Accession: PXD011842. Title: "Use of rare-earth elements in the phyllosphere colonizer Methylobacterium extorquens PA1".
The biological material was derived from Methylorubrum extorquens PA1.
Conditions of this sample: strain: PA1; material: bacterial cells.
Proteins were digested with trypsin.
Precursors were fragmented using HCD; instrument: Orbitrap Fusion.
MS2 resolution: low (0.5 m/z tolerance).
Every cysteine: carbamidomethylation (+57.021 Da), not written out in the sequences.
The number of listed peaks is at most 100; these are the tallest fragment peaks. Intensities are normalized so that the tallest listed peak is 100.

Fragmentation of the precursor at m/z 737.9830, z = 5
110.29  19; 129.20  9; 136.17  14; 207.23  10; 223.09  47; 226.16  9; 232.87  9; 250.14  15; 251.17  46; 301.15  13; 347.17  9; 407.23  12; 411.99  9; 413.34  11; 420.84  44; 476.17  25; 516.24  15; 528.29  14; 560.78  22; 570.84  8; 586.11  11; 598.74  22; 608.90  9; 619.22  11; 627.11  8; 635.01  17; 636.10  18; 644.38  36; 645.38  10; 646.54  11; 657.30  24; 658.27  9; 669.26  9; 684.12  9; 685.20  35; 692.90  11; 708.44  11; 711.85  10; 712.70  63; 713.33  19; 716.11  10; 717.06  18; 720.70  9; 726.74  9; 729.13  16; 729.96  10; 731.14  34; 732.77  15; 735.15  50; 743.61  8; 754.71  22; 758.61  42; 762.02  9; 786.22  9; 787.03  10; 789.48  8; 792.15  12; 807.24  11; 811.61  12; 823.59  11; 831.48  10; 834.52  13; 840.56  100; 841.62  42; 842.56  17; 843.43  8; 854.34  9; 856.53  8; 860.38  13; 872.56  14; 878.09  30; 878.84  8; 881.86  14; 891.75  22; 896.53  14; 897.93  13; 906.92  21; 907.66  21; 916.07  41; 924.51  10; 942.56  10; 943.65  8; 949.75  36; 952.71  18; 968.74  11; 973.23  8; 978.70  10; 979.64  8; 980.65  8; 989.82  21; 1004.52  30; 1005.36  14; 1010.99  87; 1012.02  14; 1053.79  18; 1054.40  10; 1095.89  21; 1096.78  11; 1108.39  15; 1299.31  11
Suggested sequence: HINYEPSTLAEGLREAPKPAKDYHQPVQGNLGR
Confidence in the match: 0.99
Not ruled out: none
Modified residues: none
Formula: C162H253N49O50
Calculated mass: 3684.8761 Da
Share of listed intensity explained: 34%
Cleavages seen: 12 of 32
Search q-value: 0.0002
Protein match: Catalase (katA, A0A1S1NVM4)
Residues: 391-423
Measured neutral mass: 3684.879 Da
Marked peaks: 136.17 [imm. Y], 223.09 [a2], 251.17 [b2], 420.84 [y8++], 516.24 [y5], 528.29 [b4], 635.01 [y11++], 644.38 [y6], 645.38 [y6 isotope], 657.30 [b5], 658.27 [b5 isotope], 743.61 [y7], 840.56 [y8], 841.62 [y8 isotope], 878.09 [y24+++], 891.75 [b16++], 924.51 [b8-H2O], 942.56 [b8], 943.65 [b8 isotope], 1004.52 [b18++], 1010.99 [y28+++]